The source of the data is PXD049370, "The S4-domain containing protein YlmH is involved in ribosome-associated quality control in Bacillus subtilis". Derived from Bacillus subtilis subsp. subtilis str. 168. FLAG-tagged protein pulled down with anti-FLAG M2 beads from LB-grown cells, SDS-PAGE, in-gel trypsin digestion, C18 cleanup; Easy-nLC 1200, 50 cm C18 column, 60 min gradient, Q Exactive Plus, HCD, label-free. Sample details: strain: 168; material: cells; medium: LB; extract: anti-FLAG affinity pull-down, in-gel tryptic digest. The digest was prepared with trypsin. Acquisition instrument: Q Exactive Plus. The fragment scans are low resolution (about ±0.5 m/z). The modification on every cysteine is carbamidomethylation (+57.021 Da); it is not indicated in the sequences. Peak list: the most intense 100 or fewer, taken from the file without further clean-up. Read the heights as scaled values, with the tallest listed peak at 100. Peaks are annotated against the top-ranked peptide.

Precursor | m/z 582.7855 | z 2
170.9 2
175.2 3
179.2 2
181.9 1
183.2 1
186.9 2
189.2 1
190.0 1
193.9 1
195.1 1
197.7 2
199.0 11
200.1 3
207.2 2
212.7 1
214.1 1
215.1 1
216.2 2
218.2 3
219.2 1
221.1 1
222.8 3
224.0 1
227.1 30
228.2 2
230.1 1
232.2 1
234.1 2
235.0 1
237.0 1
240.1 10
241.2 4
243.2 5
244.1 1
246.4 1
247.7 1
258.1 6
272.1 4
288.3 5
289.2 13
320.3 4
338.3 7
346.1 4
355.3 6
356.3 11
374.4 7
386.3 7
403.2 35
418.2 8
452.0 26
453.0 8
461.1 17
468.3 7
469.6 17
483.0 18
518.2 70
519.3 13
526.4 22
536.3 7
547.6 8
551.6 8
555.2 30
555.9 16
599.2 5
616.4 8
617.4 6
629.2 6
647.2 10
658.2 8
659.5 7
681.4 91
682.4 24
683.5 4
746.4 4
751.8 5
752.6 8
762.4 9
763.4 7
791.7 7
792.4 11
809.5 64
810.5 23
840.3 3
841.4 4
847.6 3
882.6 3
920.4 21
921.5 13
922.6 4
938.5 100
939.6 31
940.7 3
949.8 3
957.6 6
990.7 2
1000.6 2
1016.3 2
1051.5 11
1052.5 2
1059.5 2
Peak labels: 175.2 [y1], 227.1 [b2], 289.2 [y2], 338.3 [b3-H2O], 356.3 [b3], 386.3 [y3-NH3], 403.2 [y3], 518.2 [y4], 519.3 [y4 isotope], 526.4 [y8++], 681.4 [y5], 682.4 [y5 isotope], 762.4 [b6], 792.4 [y6-NH3], 809.5 [y6], 810.5 [y6 isotope], 920.4 [y7-H2O], 938.5 [y7], 939.6 [y7 isotope], 1051.5 [y8], 1052.5 [y8 isotope]
Matches:
1) ILEQYDNNR (confident)
Modified residues: none | Molecular formula: C49H77N15O18 | Monoisotopic mass: 1163.5571 Da | Share of listed intensity explained: 59% | Backbone bonds with an ion: 8 of 8 | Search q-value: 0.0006 | Taxon: Bacillus subtilis | Observed mass: 1163.556 Da | Residues the ladder does not order: none